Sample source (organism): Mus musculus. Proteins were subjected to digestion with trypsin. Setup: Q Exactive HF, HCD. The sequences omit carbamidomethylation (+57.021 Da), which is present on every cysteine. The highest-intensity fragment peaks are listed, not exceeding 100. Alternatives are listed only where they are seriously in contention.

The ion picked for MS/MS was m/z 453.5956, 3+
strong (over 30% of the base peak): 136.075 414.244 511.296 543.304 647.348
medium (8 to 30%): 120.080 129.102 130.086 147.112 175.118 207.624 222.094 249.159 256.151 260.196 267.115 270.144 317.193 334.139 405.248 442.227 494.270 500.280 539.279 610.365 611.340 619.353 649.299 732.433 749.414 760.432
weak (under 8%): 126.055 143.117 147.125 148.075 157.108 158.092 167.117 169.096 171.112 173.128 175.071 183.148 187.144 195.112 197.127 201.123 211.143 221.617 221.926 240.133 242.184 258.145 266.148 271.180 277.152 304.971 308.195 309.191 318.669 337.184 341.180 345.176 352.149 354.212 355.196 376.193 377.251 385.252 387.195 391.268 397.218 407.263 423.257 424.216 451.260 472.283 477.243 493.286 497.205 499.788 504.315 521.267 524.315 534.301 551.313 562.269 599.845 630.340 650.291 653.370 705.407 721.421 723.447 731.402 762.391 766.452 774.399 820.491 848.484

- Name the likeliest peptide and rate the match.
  {"KDTPPPLVPPAAR": "99%"}

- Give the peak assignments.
  157.11: y1-H2O
158.09: y1-NH3
175.12: y1
207.62: y4++
221.62: b4++
240.13: int(PAA)
256.15: y5++
266.15: int(PPA)
270.14: b5++
308.20: int(PPL)
317.19: y3
318.67: b6++
337.18: int(PPAA)
345.18: b3
397.22: y4-NH3
405.25: int(PPPL)
407.26: int(PPLV)
414.24: y4
424.22: b4-H2O
442.23: b4
494.27: y5-NH3
504.32: int(PPPLV)
511.30: y5
521.27: b5-H2O
539.28: b5
610.37: y6
721.42: a7
723.45: y7
731.40: b7-H2O
749.41: b7
820.49: y8
848.48: b8

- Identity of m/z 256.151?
  Peak m/z 256.151 -> y5++: the last 5 residues (PPAAR), charge 2+.

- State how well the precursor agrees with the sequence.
  m/z calculated: 453.5979. Resulting error: -5.0 ppm.

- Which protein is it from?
  Methylosome protein WDR77 (Wdr77, Q99J09), residues 3 to 15.

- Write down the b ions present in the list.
  b3, b4, b5, b6, b7 and b8.